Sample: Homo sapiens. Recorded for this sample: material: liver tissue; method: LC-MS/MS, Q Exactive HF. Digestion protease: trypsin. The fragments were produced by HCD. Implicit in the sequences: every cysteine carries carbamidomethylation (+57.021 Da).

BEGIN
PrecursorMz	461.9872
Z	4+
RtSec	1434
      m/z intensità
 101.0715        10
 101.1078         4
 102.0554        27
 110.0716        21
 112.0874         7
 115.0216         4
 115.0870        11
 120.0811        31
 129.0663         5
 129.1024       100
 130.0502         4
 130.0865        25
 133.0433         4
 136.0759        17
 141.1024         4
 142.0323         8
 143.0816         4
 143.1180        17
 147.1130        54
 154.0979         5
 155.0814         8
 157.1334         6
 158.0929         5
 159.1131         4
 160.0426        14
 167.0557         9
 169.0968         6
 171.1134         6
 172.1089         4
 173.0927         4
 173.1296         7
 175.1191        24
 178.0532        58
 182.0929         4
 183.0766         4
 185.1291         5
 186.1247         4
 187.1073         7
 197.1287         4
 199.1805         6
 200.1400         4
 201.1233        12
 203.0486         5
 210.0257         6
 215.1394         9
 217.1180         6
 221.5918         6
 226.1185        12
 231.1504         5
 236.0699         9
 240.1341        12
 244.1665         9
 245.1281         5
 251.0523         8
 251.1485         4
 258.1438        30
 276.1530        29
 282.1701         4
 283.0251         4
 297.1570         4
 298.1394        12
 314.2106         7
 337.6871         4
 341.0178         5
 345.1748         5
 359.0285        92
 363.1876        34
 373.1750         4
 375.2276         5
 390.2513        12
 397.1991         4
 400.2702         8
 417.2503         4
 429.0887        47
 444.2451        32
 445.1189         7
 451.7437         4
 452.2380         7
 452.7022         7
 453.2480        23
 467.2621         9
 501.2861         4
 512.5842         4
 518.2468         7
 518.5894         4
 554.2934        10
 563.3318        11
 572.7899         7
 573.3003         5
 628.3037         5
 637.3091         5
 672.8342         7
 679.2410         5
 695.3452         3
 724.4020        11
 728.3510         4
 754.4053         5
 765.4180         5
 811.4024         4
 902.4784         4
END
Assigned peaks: 147.1130 y1 +K, 276.1530 y2 +E, 375.2276 y3 +V, 765.4180 y6 +DKF, 902.4784 y7 +H, 451.7437 y7++, 572.7899 y9++ +NQ, 637.3091 y10++ +E, 672.8342 y11++ +A, 501.2861 b4, 251.1485 b4++, 129.1024 y1-H2O, 130.0865 y1-NH3, 258.1438 y2-H2O, 628.3037 y10-H2O++, 728.3510 y12-NH3++, 101.1078 a1, 297.1570 internal PQA, 101.0715 immonium Q, 102.0554 immonium E, 110.0716 immonium H, 120.0811 immonium F
Likeliest peptide: KFPQAENQHDKFVEK
Reliability: secure
Mass error: -1.1 ppm
Backbone bonds with an ion: 8 of 14
Species: Homo sapiens
Measured neutral mass: 1843.920 Da
Stretches of unproven order: K1-Q4, N7-Q8, D10-F12